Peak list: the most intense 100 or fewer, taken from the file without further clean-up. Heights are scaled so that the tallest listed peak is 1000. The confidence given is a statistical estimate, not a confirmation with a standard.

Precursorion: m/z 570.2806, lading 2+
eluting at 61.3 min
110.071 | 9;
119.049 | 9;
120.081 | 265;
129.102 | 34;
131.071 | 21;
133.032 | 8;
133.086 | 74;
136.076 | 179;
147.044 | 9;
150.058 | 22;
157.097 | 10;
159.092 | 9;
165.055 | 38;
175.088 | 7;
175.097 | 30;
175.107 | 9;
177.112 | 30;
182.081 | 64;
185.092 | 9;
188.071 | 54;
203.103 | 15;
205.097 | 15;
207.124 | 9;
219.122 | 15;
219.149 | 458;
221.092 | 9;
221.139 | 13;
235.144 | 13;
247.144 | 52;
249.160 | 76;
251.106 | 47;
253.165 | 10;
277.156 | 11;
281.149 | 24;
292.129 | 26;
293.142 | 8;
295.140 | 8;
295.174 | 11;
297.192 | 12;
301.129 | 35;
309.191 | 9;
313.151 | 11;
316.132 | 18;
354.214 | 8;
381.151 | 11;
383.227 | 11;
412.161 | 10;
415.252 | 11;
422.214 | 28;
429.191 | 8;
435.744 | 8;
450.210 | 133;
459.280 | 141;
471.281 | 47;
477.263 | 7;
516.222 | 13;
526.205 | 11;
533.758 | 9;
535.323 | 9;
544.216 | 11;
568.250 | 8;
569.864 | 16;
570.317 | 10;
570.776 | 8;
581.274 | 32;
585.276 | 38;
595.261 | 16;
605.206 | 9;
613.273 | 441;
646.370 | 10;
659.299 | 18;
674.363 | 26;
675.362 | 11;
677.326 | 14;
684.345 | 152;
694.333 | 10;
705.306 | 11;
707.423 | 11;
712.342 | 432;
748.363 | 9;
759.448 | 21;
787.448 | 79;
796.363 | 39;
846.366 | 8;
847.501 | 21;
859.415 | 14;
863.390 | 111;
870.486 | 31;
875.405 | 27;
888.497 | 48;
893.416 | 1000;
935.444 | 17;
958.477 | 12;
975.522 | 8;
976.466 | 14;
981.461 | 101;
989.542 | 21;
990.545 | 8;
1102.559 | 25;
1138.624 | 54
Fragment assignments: y1 +Y (182.081) | y2 +V (281.149) | y4 +HY (581.274) | y6 +SQ (796.363) | y7 +P (893.416) | b2 +FV (247.144) | b7 (859.415) | b8 +V (958.477) | y7-H2O (875.405) | a2 (219.149) | internal-PS-CO (157.097) | internal-PS (185.092) | internal-PSQ-H2O (295.140) | internal-HY (301.129) | internal-PSQ (313.151) | internal-QHY (429.191) | internal-PSQH (450.210) | internal-SQHY (516.222) | internal-PSQHY (613.273) | internal-PSQHYV (712.342) | imm. H (110.071) | imm. F (120.081) | imm. Y (136.076)
What it could be:
  FVPSQHYVY	almost certain, 99%
Formula: C56H74N12O14
Theoretical neutral mass: 1138.5447 Da
Mass error: +1.7 ppm
Share of listed intensity explained: 63%
Backbone bonds with an ion: 5 of 8
Order taken from the database: F1-V2, S4-Q5, H6-Y7
Likely co-fragmented peptide: YPSRAVITTM, charge 2, m/z 569.80; its peaks: y1 (150.058) | y2 (251.106) | b6 (674.363) | b7 (787.448) | b8 (888.497) | b9 (989.542)

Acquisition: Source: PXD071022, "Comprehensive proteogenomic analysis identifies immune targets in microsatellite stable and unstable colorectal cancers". The origin of the sample is Homo sapiens. Sample details: material: primary tumor tissue (colon); clinical group: mucinous adenocarcinoma; extract: HLA class I peptides (W6/32 immunoprecipitation). The peptides went into the measurement without being digested by a protease. The instrument was Orbitrap Ascend.